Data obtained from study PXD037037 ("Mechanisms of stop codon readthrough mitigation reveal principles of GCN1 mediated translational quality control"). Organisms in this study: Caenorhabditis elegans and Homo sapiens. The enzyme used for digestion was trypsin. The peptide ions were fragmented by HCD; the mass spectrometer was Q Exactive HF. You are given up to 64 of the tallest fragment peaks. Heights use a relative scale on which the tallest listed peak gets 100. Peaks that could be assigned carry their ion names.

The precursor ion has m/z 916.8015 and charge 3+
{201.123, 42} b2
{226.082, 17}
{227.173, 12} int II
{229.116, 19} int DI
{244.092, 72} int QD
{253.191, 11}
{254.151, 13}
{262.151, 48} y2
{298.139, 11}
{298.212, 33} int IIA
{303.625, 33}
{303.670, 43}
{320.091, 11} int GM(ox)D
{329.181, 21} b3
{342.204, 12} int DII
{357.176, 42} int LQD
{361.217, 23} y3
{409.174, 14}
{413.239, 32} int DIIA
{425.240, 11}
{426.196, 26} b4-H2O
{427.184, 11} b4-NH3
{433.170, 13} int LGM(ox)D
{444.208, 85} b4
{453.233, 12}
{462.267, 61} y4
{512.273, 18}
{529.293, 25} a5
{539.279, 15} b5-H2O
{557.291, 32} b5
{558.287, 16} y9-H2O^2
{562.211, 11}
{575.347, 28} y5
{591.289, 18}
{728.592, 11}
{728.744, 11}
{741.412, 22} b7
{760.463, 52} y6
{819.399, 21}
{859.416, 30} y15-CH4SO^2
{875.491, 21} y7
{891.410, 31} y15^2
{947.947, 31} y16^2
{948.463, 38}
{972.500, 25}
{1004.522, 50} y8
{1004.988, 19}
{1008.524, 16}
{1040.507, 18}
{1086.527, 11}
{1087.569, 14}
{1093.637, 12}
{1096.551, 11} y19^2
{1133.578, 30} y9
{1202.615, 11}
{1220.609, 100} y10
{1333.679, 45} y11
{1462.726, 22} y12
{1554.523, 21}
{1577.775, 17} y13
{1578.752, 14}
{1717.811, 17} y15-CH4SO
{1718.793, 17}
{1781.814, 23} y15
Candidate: SLQDIIAILGM(ox)DELSEEDK(cam)LTVSR
Assignment confidence: 90%
Modifications: oxidation on M11 and carbamidomethylation on K19; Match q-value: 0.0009; Neutral mass: 2747.383 Da; Order taken from the database: S1-L2, I6-A7, G10-M11, S23-R24